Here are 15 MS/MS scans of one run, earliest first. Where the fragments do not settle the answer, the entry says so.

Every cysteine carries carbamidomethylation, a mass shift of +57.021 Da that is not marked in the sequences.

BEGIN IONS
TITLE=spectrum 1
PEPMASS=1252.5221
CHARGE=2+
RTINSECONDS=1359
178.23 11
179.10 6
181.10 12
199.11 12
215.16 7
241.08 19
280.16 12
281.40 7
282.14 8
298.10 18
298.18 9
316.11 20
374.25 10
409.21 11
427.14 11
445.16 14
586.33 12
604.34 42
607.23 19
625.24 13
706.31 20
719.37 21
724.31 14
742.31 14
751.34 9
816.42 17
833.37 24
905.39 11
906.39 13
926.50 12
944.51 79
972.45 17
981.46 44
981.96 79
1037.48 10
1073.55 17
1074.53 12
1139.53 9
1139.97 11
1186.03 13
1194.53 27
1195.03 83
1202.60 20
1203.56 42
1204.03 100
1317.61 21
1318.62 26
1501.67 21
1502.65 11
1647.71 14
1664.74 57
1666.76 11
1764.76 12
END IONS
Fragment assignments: 374.25 -> y3 | 604.34 -> y5 | 719.37 -> y6 | 944.51 -> y8 | 1073.55 -> y9 | 1202.60 -> y10 | 1317.61 -> y11 | 316.11 -> b3 | 445.16 -> b4 | 742.31 -> b7 | 905.39 -> b8 | 586.33 -> y5-H2O | 926.50 -> y8-H2O | 1501.67 -> y13-H3PO4 | 751.34 -> y13-H3PO4++ | 1664.74 -> y14-H3PO4 | 981.46 -> y17-H3PO4++ | 298.10 -> b3-H2O | 427.14 -> b4-H2O | 625.24 -> b6-H2O | 724.31 -> b7-H2O | 181.10 -> PT-H2O internal | 199.11 -> PT internal | 280.16 -> PTV-H2O internal | 298.18 -> PTV internal | 906.39 -> b8 iso1 | 981.96 -> y17-H3PO4++ iso1 | 1318.62 -> y11 iso1
Candidate: EGEEPTVYS(+79.97)DDEEPKDETARK [almost certain, 99%]
From protein: Membrane-associated progesterone receptor component 1 (Pgrmc1, O55022)
Residues the ladder does not order: E1-E3, P5-V7, S9-D10, P14-K15, E17-T18, A19-K21

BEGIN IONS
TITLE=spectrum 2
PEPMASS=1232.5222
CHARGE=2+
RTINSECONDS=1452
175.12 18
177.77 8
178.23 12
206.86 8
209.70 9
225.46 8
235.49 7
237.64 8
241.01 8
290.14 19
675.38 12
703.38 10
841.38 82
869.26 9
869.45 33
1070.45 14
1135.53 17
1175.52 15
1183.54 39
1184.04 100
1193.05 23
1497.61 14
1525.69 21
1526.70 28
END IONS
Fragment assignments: 175.12 -> y1 | 290.14 -> y2 | 841.38 -> y7 | 1070.45 -> y10 | 1497.61 -> y14 | 703.38 -> b7 | 869.45 -> b9-H3PO4 | 1175.52 -> b11-NH3 | 1525.69 -> b16-H3PO4 | 675.38 -> a7 | 1183.54 -> precursor-H3PO4++ | 1184.04 -> precursor-H3PO4++ iso1 | 1526.70 -> b16-H3PO4 iso1
Candidate: RGSTTSIPS(+79.97)PQSDGGDPNQPDDR [highly likely, 85%]; alternatively other [less likely, 15%]
From protein: Nucleotidyltransferase MB21D2 (Mb21d2, Q8C525)
Residues the ladder does not order: R1-I7, P8-S9, P10-D13, G14-D16, P17-D21

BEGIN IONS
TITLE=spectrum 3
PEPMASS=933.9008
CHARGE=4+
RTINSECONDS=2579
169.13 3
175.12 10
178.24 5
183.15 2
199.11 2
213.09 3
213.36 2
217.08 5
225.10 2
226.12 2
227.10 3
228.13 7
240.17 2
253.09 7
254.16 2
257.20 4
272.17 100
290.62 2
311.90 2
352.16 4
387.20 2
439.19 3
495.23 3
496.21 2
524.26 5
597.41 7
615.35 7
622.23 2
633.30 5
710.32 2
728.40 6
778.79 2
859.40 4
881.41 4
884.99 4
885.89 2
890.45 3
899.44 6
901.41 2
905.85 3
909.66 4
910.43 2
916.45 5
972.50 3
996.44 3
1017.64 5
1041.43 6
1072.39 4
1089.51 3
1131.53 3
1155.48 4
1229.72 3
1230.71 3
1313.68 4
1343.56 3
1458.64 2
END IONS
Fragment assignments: 175.12 -> y1 | 272.17 -> y2 | 387.20 -> y3 | 524.26 -> y4 | 881.41 -> y7 | 996.44 -> y8 | 778.79 -> y12++ | 257.20 -> b2 | 597.41 -> b5 | 1017.64 -> b9 | 1229.72 -> b11 | 615.35 -> b11++ | 728.40 -> b13++ | 254.16 -> y2-H2O | 1343.56 -> y11-H3PO4 | 240.17 -> b2-NH3 | 199.11 -> PE-CO internal | 213.09 -> PD internal | 227.10 -> PE internal | 228.13 -> VQ internal | 253.09 -> HD internal | 352.16 -> VHD internal | 439.19 -> PDPE internal | 633.30 -> PVSHPD internal
Candidate: KKVQIPVSHPDPEPVS(+79.97)DNEDDS(+79.97)YDEEVHDPR [highly likely, 85%]; alternatively KKVQIPVSHPDPEPVS(+79.97)DNEDDSY(+79.97)DEEVHDPR [less likely, 5%]
Too few site-determining ions to place the modification firmly.
From protein: Tight junction protein 1 (Tjp1, P39447)
Residues the ladder does not order: V3-I5, P6-H9, P10-D11, P12-E13, P14-E19, D20-Y23, E25-V27

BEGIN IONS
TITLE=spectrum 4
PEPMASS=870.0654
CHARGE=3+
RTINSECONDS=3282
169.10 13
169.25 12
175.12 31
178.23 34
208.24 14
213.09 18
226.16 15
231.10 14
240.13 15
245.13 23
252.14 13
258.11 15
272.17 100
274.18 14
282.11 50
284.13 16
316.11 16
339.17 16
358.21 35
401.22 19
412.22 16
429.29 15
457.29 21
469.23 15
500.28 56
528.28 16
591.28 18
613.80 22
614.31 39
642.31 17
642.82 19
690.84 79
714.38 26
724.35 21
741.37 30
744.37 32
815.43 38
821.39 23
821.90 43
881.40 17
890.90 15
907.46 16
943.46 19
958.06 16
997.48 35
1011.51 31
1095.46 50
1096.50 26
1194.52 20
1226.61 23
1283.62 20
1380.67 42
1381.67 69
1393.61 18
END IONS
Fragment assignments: 175.12 -> y1 | 272.17 -> y2 | 401.22 -> y3 | 500.28 -> y4 | 714.38 -> y6 | 815.43 -> y7 | 1226.61 -> y11 | 613.80 -> y11++ | 1283.62 -> y12 | 642.31 -> y12++ | 1380.67 -> y13 | 690.84 -> y13++ | 741.37 -> y14++ | 1381.67 -> b15-H3PO4 | 284.13 -> PGE internal
Candidate: S(+79.97)SSIDGSNVTVTPGPGEQTVDVEPR [less likely, 25%]; alternatively SS(+79.97)SIDGSNVTVTPGPGEQTVDVEPR [less likely, 20%]; alternatively SSS(+79.97)IDGSNVTVTPGPGEQTVDVEPR [less likely, 20%]; alternatively SSSIDGS(+79.97)NVTVTPGPGEQTVDVEPR [less likely, 10%]; alternatively other [less likely, 25%]
Too few site-determining ions to place the modification firmly.

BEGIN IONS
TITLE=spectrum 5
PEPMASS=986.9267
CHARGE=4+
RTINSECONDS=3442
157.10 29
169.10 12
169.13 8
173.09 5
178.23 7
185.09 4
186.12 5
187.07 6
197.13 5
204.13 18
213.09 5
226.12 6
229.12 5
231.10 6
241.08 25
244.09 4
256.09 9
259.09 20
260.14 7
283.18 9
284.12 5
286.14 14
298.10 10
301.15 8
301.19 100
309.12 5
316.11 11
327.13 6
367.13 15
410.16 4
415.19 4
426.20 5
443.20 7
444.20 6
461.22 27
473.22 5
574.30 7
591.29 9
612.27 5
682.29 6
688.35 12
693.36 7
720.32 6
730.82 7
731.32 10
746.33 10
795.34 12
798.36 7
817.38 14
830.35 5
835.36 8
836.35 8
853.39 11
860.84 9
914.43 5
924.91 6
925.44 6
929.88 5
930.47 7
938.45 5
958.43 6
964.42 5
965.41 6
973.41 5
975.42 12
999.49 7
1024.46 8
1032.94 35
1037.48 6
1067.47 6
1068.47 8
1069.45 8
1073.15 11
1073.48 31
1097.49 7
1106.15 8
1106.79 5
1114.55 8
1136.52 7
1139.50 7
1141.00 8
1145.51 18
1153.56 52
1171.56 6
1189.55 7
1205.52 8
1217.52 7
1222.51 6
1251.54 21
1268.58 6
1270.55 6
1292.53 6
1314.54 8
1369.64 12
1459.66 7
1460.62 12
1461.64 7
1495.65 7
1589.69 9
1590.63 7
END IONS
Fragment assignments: 204.13 -> y2 | 301.19 -> y3 | 461.22 -> y4 | 574.30 -> y5 | 688.35 -> y6 | 817.38 -> y7 | 930.47 -> y8 | 1097.49 -> y9 | 1251.54 -> y11 | 958.43 -> y25+++ | 1073.48 -> y29+++ | 157.10 -> b2 | 286.14 -> b3 | 415.19 -> b4 | 798.36 -> b9 | 186.12 -> y2-H2O | 283.18 -> y3-H2O | 444.20 -> y4-NH3 | 999.49 -> y9-H3PO4 | 1153.56 -> y11-H3PO4 | 1268.58 -> y12-H3PO4 | 1369.64 -> y13-H3PO4 | 612.27 -> b7-H2O | 226.12 -> PAG internal | 298.10 -> EEG-H2O internal | 316.11 -> EEG internal
Candidate: GVEEGSAPAGCGFRPASSENEEMKTDPGS(+79.97)IENLCPGK [highly likely, 90%]
From protein: Inositol hexakisphosphate and diphosphoinositol-pentakisphosphate kinase 1 (Ppip5k1, A2ARP1)
Residues the ladder does not order: G1-V2, G5-P8, G10-G12, F13-D26, P27-G28, G36-K37

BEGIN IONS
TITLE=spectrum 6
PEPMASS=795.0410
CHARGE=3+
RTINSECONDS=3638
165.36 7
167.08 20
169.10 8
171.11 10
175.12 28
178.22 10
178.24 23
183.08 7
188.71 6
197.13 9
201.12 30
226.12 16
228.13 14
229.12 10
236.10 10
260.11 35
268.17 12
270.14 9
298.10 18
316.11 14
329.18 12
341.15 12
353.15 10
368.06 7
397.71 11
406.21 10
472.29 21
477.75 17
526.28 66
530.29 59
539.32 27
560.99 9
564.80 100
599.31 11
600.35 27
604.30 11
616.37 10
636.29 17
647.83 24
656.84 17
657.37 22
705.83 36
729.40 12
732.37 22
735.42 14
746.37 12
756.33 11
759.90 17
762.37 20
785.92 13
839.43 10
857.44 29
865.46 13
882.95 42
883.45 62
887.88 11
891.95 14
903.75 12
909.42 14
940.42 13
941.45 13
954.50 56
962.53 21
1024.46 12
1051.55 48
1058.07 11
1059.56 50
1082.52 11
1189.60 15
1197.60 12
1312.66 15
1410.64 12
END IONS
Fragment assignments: 175.12 -> y1 | 472.29 -> y4 | 600.35 -> y6 | 857.44 -> y9 | 954.50 -> y10 | 477.75 -> y10++ | 1051.55 -> y11 | 526.28 -> y11++ | 260.11 -> b2 | 228.13 -> y4-NH3++ | 604.30 -> y13-H3PO4++ | 226.12 -> PGA internal | 268.17 -> PGL internal | 406.21 -> PPGPG internal
Candidate: VCVGSPPGPGLGSS(+79.97)PPGAEGAPSLR [about even, 40%]; alternatively VCVGS(+79.97)PPGPGLGSSPPGAEGAPSLR [less likely, 35%]; alternatively VCVGSPPGPGLGS(+79.97)SPPGAEGAPSLR [less likely, 10%]
Too few site-determining ions to place the modification firmly.
From protein: Serine/threonine-protein kinase ULK2 (Ulk2, Q9QY01)

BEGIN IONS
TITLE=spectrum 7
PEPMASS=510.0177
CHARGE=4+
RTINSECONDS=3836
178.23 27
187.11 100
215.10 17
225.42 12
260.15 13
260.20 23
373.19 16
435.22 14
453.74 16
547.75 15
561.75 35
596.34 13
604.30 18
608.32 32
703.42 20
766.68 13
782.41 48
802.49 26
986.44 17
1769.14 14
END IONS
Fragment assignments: 260.20 -> y2 | 260.15 -> y4++ | 703.42 -> y6 | 802.49 -> y7 | 782.41 -> y14++ | 608.32 -> y16+++ | 215.10 -> b2 | 561.75 -> b10++ | 187.11 -> a2 | 373.19 -> LCV internal
Candidate: DVMKEMGGHHIVALCVLK [highly likely, 90%]
From protein: Hypoxanthine-guanine phosphoribosyltransferase (Hprt1, P00493)
Residues the ladder does not order: D1-V2, M3-K4, E5-H10, A13-L14, C15-V16, L17-K18

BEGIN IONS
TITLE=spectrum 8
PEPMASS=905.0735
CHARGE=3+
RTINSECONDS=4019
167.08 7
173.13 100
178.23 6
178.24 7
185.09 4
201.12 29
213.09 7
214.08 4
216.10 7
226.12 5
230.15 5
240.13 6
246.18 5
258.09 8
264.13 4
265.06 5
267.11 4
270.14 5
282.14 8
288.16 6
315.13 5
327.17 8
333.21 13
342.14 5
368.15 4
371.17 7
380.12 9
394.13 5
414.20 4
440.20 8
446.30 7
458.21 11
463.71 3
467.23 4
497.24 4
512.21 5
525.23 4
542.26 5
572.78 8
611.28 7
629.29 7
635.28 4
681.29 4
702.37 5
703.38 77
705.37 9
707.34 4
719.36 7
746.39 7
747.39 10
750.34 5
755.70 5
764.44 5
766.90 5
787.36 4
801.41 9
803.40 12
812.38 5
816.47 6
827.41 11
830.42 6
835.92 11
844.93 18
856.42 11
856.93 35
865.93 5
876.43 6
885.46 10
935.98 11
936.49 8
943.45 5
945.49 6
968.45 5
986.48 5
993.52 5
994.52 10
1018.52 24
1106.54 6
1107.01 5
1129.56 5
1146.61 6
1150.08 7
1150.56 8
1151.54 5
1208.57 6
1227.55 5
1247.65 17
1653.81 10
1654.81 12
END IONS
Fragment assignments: 246.18 -> y2 | 333.21 -> y3 | 446.30 -> y4 | 703.38 -> y6 | 816.47 -> y7 | 1018.52 -> y9 | 1146.61 -> y10 | 1247.65 -> y11 | 702.37 -> y13++ | 766.90 -> y14++ | 943.45 -> y17++ | 201.12 -> b2 | 288.16 -> b3 | 801.41 -> y15-H3PO4++ | 844.93 -> y16-H3PO4++ | 270.14 -> b3-H2O | 327.17 -> b4-H2O | 414.20 -> b5-H3PO4 | 629.29 -> b7-H3PO4 | 173.13 -> a2 | 216.10 -> TN internal | 230.15 -> TK internal | 258.09 -> PC internal | 371.17 -> IPC internal | 458.21 -> SIPC internal
Candidate: SLSGS(+79.97)TNTVSS(+79.97)EGVTKDSIPCLSVK [less likely, 30%]; alternatively SLSGST(+79.97)NTVSS(+79.97)EGVTKDSIPCLSVK [less likely, 25%]; alternatively SLSGSTNT(+79.97)VSS(+79.97)EGVTKDSIPCLSVK [less likely, 20%]; alternatively SLS(+79.97)GSTNTVSS(+79.97)EGVTKDSIPCLSVK [less likely, 10%]; alternatively other [less likely, 15%]
Too few site-determining ions to place the modification firmly.

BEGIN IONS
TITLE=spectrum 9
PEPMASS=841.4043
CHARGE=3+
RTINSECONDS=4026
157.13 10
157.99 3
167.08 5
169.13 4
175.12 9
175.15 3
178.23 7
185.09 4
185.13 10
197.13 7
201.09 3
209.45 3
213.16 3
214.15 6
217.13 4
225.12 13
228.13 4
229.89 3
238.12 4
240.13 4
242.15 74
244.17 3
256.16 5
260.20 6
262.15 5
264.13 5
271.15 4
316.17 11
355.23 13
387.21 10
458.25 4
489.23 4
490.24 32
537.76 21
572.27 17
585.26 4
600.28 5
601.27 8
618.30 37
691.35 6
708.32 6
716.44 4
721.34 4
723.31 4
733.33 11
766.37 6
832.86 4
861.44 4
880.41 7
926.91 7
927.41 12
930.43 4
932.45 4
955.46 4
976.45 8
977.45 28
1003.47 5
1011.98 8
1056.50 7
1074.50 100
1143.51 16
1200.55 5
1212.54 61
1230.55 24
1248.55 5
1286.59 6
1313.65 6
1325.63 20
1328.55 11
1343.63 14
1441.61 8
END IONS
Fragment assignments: 260.20 -> y2 | 691.35 -> y6 | 600.28 -> y10++ | 1286.59 -> y11 | 926.91 -> y16++ | 976.45 -> y17++ | 1011.98 -> y18++ | 185.13 -> b2 | 316.17 -> b3 | 387.21 -> b4 | 157.13 -> a2 | 927.41 -> y16++ iso1
Candidate: ALMALAVSYTNTSHQQDACEALK [highly likely, 90%]
From protein: PEX5-related protein (Pex5l, Q8C437)
Residues the ladder does not order: A1-L2, S8-T12, H14-D17, A18-A21, L22-K23

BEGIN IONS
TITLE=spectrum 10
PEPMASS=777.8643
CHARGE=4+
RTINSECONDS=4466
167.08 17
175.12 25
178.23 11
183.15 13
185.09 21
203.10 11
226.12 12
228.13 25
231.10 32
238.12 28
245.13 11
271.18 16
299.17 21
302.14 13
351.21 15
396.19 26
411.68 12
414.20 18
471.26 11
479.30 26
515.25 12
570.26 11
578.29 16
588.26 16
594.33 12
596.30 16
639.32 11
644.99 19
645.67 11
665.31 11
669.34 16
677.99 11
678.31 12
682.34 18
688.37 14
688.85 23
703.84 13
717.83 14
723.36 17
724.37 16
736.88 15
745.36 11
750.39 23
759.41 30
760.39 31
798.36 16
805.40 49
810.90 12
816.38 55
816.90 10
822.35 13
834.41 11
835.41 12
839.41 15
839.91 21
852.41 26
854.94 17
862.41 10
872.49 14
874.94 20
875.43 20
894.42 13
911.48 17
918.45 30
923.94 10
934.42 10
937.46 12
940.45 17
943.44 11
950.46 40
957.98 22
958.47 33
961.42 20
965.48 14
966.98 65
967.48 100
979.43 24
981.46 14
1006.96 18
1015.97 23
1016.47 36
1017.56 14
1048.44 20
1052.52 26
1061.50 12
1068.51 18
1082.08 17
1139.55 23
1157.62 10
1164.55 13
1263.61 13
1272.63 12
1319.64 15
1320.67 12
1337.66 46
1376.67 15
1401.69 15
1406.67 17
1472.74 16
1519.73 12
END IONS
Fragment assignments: 351.21 -> y3 | 479.30 -> y4 | 594.33 -> y5 | 723.36 -> y6 | 852.41 -> y7 | 965.48 -> y8 | 1052.52 -> y9 | 1139.55 -> y10 | 1337.66 -> y12 | 669.34 -> y12++ | 923.94 -> y17++ | 1015.97 -> y19++ | 231.10 -> b2 | 302.14 -> b3 | 588.26 -> b6 | 816.38 -> b8 | 979.43 -> b9 | 834.41 -> y7-H2O | 1319.64 -> y12-H2O | 1406.67 -> y13-H3PO4 | 703.84 -> y13-H3PO4++ | 1519.73 -> y14-H3PO4 | 760.39 -> y14-H3PO4++ | 810.90 -> y15-H3PO4++ | 839.41 -> y16-H3PO4++ | 874.94 -> y17-H3PO4++ | 918.45 -> y18-H3PO4++ | 966.98 -> y19-H3PO4++ | 1006.96 -> y19-H2O++ | 798.36 -> b8-H2O | 961.42 -> b9-H2O | 203.10 -> a2 | 299.17 -> QGL internal | 414.20 -> QGLD internal | 839.91 -> y16-H3PO4++ iso1 | 967.48 -> y19-H3PO4++ iso1 | 1016.47 -> y19++ iso1
Candidate: TEATQGLDYVPSAGTIS(+79.97)PTSSLEEDKGFK [almost certain, 99%]
From protein: Microtubule-associated protein 1A (Map1a, Q9QYR6)
Residues the ladder does not order: T1-E2, T4-G6, L7-D8, P11-S12, A13-S17, P18-T19, G27-K29

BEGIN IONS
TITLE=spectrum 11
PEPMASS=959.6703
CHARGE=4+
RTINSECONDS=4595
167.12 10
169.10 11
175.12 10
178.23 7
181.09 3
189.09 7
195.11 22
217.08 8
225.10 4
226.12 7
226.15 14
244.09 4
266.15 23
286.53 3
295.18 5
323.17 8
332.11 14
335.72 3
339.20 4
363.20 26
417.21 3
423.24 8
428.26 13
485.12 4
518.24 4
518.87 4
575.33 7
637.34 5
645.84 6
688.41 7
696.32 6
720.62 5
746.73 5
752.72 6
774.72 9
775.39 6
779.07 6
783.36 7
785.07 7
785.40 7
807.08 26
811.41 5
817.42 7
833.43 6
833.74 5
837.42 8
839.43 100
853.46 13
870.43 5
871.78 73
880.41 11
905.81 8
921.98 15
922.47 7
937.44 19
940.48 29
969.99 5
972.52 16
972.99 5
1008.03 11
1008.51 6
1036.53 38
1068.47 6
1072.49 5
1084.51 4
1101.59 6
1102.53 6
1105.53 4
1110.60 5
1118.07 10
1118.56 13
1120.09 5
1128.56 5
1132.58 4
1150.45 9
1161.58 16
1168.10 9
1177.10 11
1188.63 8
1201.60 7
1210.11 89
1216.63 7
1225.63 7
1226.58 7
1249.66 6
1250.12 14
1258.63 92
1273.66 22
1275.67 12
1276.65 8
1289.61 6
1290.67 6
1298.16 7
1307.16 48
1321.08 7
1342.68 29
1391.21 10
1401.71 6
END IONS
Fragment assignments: 175.12 -> y1 | 423.24 -> y3 | 696.32 -> y6 | 783.36 -> y7 | 880.41 -> y8 | 937.44 -> y9 | 1084.51 -> y10 | 217.08 -> b2 | 332.11 -> b3 | 1321.08 -> y24-H2O++ | 189.09 -> a2
Candidate: SEDLS(+79.97)SGVPKPPAAS(+79.97)ILHSHSYSDEFGPSGTDFTR [less likely, 10%]; alternatively SEDLSS(+79.97)GVPKPPAAS(+79.97)ILHSHSYSDEFGPSGTDFTR [less likely, 5%]; alternatively SEDLS(+79.97)S(+79.97)GVPKPPAASILHSHSYSDEFGPSGTDFTR [less likely, 5%]; alternatively SEDLS(+79.97)SGVPKPPAASILHS(+79.97)HSYSDEFGPSGTDFTR [less likely, 5%]; alternatively other [more likely than not, 75%]
Too few site-determining ions to place the modification firmly.

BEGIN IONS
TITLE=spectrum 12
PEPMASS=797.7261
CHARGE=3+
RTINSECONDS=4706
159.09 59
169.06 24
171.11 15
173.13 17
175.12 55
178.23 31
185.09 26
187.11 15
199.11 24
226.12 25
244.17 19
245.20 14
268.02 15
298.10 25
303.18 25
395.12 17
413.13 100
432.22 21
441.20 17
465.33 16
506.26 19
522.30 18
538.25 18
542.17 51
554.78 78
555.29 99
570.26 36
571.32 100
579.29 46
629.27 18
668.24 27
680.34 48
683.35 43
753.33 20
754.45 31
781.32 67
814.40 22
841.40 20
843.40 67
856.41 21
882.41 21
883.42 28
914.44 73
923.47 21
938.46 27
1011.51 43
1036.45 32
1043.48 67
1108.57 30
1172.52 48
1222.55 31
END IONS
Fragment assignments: 175.12 -> y1 | 571.32 -> y5 | 914.44 -> y8 | 1011.51 -> y9 | 506.26 -> y9++ | 1108.57 -> y10 | 554.78 -> y10++ | 814.40 -> y15++ | 441.20 -> PDLD internal | 538.25 -> PPDLD internal | 555.29 -> y10++ iso1
Candidate: SQPPSPGLIAS(+79.97)PAPPDLDPEAVR [about even, 45%]; alternatively SQPPS(+79.97)PGLIASPAPPDLDPEAVR [less likely, 25%]; alternatively S(+79.97)QPPSPGLIASPAPPDLDPEAVR [less likely, 15%]
Too few site-determining ions to place the modification firmly.
From protein: Rootletin (Crocc, Q8CJ40)

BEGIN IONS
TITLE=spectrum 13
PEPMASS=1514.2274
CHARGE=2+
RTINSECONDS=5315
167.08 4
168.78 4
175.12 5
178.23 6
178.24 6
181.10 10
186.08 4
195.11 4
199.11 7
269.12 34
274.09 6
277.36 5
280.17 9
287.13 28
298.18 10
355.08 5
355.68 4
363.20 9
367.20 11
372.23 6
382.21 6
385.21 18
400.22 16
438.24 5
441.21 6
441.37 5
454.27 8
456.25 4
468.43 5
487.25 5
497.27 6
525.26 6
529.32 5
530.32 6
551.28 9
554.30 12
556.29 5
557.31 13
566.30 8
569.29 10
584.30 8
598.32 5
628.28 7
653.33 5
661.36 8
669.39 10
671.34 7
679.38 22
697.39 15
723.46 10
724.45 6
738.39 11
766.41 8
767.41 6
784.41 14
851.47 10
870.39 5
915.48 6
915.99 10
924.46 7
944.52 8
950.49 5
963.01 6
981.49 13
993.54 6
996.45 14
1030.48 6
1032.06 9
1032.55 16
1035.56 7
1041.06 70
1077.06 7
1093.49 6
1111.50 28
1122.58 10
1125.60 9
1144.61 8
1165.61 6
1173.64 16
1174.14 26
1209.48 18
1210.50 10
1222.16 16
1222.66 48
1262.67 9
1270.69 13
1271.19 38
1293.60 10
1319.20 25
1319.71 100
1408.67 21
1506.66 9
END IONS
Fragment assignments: 1209.48 -> y10 | 1506.66 -> y13 | 1030.48 -> y18++ | 287.13 -> b3 | 400.22 -> b4 | 497.27 -> b5 | 598.32 -> b6 | 697.39 -> b7 | 784.41 -> b8 | 1111.50 -> y10-H3PO4 | 1408.67 -> y13-H3PO4 | 981.49 -> y18-H3PO4++ | 269.12 -> b3-H2O | 382.21 -> b4-H2O | 679.38 -> b7-H2O | 766.41 -> b8-H2O | 950.49 -> b10-H2O | 1144.61 -> b12-H2O | 669.39 -> a7 | 280.17 -> PTV-H2O internal | 298.18 -> PTV internal | 385.21 -> PTVS internal | 554.30 -> PPVM(+15.99)I internal | 569.29 -> PTVSPS internal
Candidate: GTQLPTVSPSPPVM(+15.99)IPTVPHTEYIEGS(+79.97)P [about even, 45%]; alternatively GTQLPTVSPSPPVM(+15.99)IPTVPHT(+79.97)EYIEGSP [about even, 40%]
Too few site-determining ions to place the modification firmly.
From protein: Microtubule-associated protein 6 (Map6, Q7TSJ2)

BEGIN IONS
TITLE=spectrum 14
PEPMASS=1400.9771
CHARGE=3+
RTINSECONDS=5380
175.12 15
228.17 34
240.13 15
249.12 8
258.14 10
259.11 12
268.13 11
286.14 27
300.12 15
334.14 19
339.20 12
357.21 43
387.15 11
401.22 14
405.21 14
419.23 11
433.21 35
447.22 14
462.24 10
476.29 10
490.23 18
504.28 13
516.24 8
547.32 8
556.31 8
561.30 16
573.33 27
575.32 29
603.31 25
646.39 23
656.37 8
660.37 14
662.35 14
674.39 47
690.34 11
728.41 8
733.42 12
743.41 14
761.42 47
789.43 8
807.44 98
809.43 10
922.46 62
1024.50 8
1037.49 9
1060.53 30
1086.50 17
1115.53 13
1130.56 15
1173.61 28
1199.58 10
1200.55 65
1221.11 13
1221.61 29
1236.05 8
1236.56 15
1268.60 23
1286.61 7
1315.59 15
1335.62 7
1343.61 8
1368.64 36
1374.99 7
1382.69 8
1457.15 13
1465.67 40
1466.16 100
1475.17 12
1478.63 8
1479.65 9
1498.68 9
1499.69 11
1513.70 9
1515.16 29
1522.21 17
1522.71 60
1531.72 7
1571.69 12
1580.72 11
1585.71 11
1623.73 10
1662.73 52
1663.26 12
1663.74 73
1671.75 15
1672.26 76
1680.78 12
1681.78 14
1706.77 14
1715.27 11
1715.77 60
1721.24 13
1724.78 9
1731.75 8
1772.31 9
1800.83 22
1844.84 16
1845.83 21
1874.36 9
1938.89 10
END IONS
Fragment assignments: 175.12 -> y1 | 476.29 -> y4 | 573.33 -> y5 | 660.37 -> y6 | 807.44 -> y7 | 922.46 -> y8 | 1037.49 -> y9 | 1200.55 -> y10 | 1315.59 -> y11 | 1478.63 -> y12 | 1662.73 -> y14 | 228.17 -> b2 | 357.21 -> b3 | 504.28 -> b4 | 561.30 -> b5 | 674.39 -> b6 | 761.42 -> b7 | 1060.53 -> b10 | 1173.61 -> b11 | 556.31 -> y5-NH3 | 789.43 -> y7-H2O | 1731.75 -> y15-H3PO4 | 1844.84 -> y16-H3PO4 | 1236.05 -> y23-H3PO4++ | 1343.61 -> y25-H3PO4++ | 1465.67 -> y27-H3PO4++ | 1522.21 -> y28-H3PO4++ | 1671.75 -> y31-H3PO4++ | 1715.27 -> y32-H3PO4++ | 339.20 -> b3-H2O | 656.37 -> b6-H2O | 743.41 -> b7-H2O | 1221.11 -> b24-H3PO4++ | 646.39 -> a6 | 733.42 -> a7 | 240.13 -> KE-H2O internal | 258.14 -> KE internal | 300.12 -> PSD internal | 334.14 -> EFG internal | 387.15 -> SPSD internal | 405.21 -> KEF internal | 447.22 -> EFGI internal | 462.24 -> KEFG internal | 1221.61 -> b24-H3PO4++ iso1 | 1236.56 -> y23-H3PO4++ iso1 | 1466.16 -> y27-H3PO4++ iso1 | 1522.71 -> y28-H3PO4++ iso1 | 1663.74 -> y14 iso1 | 1845.83 -> y16-H3PO4 iso1
Candidate: VKEFGISPSDIPFSQGGGSRPDLS(+79.97)PSYDYDDFSPSITR [highly likely, 95%]
From protein: Isoform 1 of Kinesin-like protein KIF2A (Kif2a, P28740-1)
Residues the ladder does not order: V1-K2, P8-D10, P12-S24, P25-S26, S35-T37

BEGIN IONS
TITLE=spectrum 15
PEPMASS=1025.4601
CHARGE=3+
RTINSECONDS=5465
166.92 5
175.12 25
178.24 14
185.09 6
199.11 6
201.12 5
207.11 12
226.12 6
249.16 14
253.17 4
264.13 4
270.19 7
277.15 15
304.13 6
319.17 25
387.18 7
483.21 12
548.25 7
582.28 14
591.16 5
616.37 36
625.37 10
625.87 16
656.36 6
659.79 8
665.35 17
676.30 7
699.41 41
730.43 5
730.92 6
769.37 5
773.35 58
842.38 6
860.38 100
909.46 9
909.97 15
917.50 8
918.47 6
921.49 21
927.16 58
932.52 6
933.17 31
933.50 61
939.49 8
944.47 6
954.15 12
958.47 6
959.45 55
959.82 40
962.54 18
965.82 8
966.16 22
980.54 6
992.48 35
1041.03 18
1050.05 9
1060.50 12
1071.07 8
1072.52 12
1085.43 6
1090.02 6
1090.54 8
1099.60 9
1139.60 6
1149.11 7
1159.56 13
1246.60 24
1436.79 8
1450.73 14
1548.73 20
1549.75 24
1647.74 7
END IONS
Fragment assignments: 175.12 -> y1 | 319.17 -> y3 | 548.25 -> y6 | 676.30 -> y7 | 773.35 -> y8 | 387.18 -> y8++ | 860.38 -> y9 | 959.45 -> y10 | 1159.56 -> y12 | 1246.60 -> y13 | 277.15 -> b2 | 842.38 -> y9-H2O | 249.16 -> a2
Candidate: IYIDS(+79.97)PTNTSISAAS(+79.97)FSSLVSPQGGDGSR [less likely, 25%]; alternatively IYIDS(+79.97)PTNTSIS(+79.97)AASFSSLVSPQGGDGSR [less likely, 15%]; alternatively IYIDS(+79.97)PTNTS(+79.97)ISAASFSSLVSPQGGDGSR [less likely, 15%]; alternatively IYIDS(+79.97)PT(+79.97)NTSISAASFSSLVSPQGGDGSR [less likely, 10%]; alternatively other [less likely, 35%]
Too few site-determining ions to place the modification firmly.

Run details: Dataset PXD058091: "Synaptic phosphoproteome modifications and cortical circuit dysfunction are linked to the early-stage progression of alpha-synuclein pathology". Organism of origin: Mus musculus. Sample conditions: strain: C57; material: sensorimotor cortex homogenate; treatment: alpha-synuclein preformed fibrils; time: 3 months post-injection; extract: phosphopeptide enrichment (PolyMAC). Protein digestion was performed with trypsin. Spectra were recorded on Orbitrap Fusion Lumos using HCD fragmentation.